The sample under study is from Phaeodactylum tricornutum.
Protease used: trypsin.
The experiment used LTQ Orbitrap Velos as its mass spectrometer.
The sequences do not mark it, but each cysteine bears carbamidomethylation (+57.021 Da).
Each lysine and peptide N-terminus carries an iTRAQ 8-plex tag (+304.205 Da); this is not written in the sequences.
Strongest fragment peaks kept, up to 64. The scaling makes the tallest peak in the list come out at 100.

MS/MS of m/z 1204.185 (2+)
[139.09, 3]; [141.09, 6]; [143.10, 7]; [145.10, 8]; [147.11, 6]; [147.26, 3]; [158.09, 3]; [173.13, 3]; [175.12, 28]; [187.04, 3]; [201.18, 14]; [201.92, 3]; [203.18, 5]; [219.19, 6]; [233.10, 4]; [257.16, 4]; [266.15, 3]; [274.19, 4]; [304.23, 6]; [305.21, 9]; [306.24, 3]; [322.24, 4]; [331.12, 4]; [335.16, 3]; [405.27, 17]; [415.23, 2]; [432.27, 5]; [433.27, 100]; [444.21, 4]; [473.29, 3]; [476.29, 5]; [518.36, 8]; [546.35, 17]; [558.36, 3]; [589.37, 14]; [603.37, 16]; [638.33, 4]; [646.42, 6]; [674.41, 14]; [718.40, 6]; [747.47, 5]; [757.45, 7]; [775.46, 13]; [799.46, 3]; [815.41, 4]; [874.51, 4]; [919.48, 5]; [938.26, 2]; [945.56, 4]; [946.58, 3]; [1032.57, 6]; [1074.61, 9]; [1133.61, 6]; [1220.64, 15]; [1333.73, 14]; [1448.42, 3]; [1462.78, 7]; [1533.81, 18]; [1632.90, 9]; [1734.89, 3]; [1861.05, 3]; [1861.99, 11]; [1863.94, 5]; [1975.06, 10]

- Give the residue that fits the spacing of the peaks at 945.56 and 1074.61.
  The two peaks differ by 129.05; this matches glutamate (E), residue mass 129.04.

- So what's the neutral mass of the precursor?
  2406.355 Da, i.e. (m/z − 1.00728) × 2.

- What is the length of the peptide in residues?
  20 residues in total.

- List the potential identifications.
    QLGATVAEISTLSNELTTVR, 0.90

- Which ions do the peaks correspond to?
  158.09 y1-NH3; 175.12 y1; 257.16 y2-NH3; 274.19 y2; 305.21 whole tag; 331.12 int(SNE); 405.27 a1; 433.27 b1; 444.21 int(LSNE); 476.29 y4; 518.36 a2; 546.35 b2; 589.37 y5; 603.37 b3; 646.42 a4; 674.41 b4; 718.40 y6; 747.47 a5; 757.45 b5-H2O; 775.46 b5; 815.41 y7-NH3; 919.48 y8; 945.56 b7; 1032.57 y9; 1074.61 b8; 1133.61 y10; 1220.64 y11; 1333.73 y12; 1462.78 y13; 1533.81 y14; 1632.90 y15; 1861.99 y18; 1975.06 y19

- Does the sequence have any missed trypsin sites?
  Missed cleavages: none.

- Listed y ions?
  y1, y2, y4, y5, y6, y8, y9, y10, y11, y12, y13, y14, y15, y18 and y19.

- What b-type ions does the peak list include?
  b1, b2, b3, b4, b5, b7 and b8.